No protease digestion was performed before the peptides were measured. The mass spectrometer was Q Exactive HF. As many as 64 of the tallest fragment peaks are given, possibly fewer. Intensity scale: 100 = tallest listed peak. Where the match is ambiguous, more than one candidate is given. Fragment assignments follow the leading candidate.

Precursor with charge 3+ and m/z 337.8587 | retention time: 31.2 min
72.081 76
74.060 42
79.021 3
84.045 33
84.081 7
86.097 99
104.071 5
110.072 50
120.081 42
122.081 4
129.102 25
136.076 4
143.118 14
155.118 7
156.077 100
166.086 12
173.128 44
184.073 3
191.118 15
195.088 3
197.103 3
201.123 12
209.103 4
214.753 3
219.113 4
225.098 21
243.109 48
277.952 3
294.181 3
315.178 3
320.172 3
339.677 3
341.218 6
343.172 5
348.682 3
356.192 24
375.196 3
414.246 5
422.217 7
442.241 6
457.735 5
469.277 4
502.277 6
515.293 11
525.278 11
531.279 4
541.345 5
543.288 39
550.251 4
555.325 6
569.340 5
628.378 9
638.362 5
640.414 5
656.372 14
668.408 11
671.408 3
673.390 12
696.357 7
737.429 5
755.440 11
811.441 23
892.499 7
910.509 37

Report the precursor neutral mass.
Computed: 1010.554 Da. Method: (m/z − 1.00728) × 3.

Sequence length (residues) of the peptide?
Residue count: 9.

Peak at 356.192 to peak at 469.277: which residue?
Observed 113.085, residue mass 113.084, matched to leucine or isoleucine (L/I).

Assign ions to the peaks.
ion	m/z
y1 +H	156.077
y2 +S	243.109
y3 +I	356.192
y4 +I	469.277
y7 +RGE	811.441
y8 +V	910.509
b2 +TV	201.123
b4 +RG	414.246
b5 +E	543.288
b6 +I	656.372
y2-H2O	225.098
y8-H2O	892.499
b5-H2O	525.278
b6-H2O	638.362
a1	74.060
a2	173.128
a5	515.293
a6	628.378
internal RGE	343.172
internal VRGE	442.241
immonium V	72.081
immonium E-H2O	84.045
immonium L/I	86.097
immonium H	110.072

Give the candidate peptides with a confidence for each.
TVRGEIISH
Conf.: 99%
Lower-ranked matches: none

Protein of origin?
Zinc finger protein 165 (ZNF165, P49910, Homo sapiens), residues 264 to 272.

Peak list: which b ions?
b2, b4, b5 and b6.

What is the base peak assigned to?
What appears at m/z 156.077 is y1, namely the last residue (H), charge 1+.

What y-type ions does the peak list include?
y1, y2, y3, y4, y7 and y8.